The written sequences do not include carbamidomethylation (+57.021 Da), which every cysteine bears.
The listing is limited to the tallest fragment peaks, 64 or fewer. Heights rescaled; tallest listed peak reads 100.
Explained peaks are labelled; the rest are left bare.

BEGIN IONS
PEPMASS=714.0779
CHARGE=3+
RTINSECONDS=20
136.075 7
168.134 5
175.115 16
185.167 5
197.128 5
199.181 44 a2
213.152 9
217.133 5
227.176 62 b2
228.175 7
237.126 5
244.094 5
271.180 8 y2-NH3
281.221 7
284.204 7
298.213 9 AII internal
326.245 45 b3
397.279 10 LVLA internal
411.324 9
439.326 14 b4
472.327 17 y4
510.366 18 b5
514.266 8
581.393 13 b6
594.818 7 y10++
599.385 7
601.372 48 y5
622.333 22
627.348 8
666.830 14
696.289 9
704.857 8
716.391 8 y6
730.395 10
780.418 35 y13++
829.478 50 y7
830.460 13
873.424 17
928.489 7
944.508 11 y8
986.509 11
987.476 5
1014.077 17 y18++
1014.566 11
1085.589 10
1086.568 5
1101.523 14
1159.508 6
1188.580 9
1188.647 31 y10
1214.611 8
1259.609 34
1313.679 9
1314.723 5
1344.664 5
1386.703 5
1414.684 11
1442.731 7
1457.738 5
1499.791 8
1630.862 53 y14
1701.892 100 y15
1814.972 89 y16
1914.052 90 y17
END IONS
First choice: ILVLAATNRPFDLDEAIIR, probability 99%
Modified residues: none; Molecular formula: C97H162N26O28; Precursor error: +3.1 ppm; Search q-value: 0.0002; Measured neutral mass: 2139.212 Da; Residues whose order the peaks leave open: T7-R9, P10-F11, A16-R19

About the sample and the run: enzyme=trypsin. Analysis was carried out on TripleTOF 5600.